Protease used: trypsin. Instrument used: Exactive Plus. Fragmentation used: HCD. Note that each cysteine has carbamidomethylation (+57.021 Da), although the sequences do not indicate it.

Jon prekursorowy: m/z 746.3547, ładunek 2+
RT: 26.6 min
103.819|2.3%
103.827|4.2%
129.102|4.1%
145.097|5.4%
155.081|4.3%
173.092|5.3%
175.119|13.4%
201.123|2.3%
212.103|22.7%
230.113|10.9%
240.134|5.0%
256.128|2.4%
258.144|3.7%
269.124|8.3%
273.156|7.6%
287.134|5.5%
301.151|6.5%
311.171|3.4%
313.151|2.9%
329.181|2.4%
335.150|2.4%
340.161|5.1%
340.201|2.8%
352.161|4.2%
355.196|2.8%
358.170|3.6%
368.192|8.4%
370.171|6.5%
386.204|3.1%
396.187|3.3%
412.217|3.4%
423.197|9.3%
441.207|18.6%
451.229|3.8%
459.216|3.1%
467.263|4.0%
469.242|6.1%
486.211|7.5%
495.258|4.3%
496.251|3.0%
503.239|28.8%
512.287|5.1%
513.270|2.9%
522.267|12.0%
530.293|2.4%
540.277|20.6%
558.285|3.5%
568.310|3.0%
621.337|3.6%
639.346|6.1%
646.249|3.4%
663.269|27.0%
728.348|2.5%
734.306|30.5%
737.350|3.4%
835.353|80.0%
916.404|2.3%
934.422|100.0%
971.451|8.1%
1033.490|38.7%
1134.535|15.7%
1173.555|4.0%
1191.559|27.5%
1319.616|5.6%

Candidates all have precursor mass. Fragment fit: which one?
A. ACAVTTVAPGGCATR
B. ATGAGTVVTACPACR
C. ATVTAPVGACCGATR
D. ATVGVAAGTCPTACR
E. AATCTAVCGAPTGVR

Option: B; peptide: ATGAGTVVTACPACR. b and y ion matches: 1 for A, 17 for B, 3 for C, 5 for D and 2 for E.

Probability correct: 0.99
Fragment matches: 934.42 is y8; 835.35 is y7; 1033.49 is y9; 734.31 is y6; 503.24 is y4; 1191.56 is y11; 663.27 is y5; 212.10 is b3-H2O; 540.28 is b7-H2O; 441.21 is b6-H2O; 1134.54 is y10; 175.12 is y1; 230.11 is b3; 971.45 is b11-H2O; 273.16 is a4; 486.21 is y4-NH3; 301.15 is b4; 639.35 is b8-H2O; 1319.62 is y13; 287.13 is TGAG internal; 145.10 is a2; 173.09 is b2; 340.16 is b5-H2O; 240.13 is GTV-H2O internal; 155.08 is b2-H2O; 1173.56 is y11-H2O; 258.14 is GTV internal; 358.17 is b5; 558.29 is b7; 737.35 is p-H2O^2; 646.25 is y5-NH3; 459.22 is b6; 530.29 is a7; 329.18 is AGTV internal; 335.15 is y2; 201.12 is TV internal; 916.40 is y8-H2O